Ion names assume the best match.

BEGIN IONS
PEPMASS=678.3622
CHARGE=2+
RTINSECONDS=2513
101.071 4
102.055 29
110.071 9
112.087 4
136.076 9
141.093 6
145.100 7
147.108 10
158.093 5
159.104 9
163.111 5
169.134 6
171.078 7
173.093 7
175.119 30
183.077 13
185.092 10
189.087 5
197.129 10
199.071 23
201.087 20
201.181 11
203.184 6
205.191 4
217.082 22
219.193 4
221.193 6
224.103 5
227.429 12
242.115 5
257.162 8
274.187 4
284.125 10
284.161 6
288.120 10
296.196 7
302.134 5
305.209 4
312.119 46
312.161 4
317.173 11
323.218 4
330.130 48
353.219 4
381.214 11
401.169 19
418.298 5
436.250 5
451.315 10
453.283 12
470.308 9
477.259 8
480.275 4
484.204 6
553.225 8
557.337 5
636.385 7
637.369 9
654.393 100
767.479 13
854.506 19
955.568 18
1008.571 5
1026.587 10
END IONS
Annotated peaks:
mz,ion
175.119,y1 +R
274.187,y2 +V
470.308,y4 +PV
557.337,y5 +S
654.393,y6 +P
767.479,y7 +I
854.506,y8 +S
955.568,y9 +T
1026.587,y10 +A
201.087,b2 +[Acetyl]-AS
330.130,b3 +E
401.169,b4 +A
158.093,y1-NH3
257.162,y2-NH3
453.283,y4-NH3
636.385,y6-H2O
637.369,y6-NH3
1008.571,y10-H2O
183.077,b2-H2O
312.119,b3-H2O
484.204,b5-H2O
173.093,a2
302.134,a3
169.134,internal PV-CO
171.078,internal TS-H2O
185.092,internal PS
189.087,internal TS
197.129,internal PV
199.071,internal SE-H2O
217.082,internal SE
284.161,internal SPV
288.120,internal SEA
296.196,internal PVV
381.214,internal PSPV
102.055,immonium E
112.087,immonium R-NH3
Peptide call: [Acetyl]-ASEATSIPSPVVR (99%)
Formula: C58H98N16O21
Monoisotopic mass: 1354.7092 Da
Precursor error: +0.4 ppm
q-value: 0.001
Measured neutral mass: 1354.710 Da
Order not fixed by the main ion series: A1-S2, P10-V11

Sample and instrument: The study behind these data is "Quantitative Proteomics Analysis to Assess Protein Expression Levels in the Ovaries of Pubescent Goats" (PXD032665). The sample analysed here came from Capra hircus. Experimental condition: strain: Anhui white goat; material: ovary; itraq mix: prepubertal and pubertal ovaries. Digestion: trypsin. MS used: Q Exactive HF.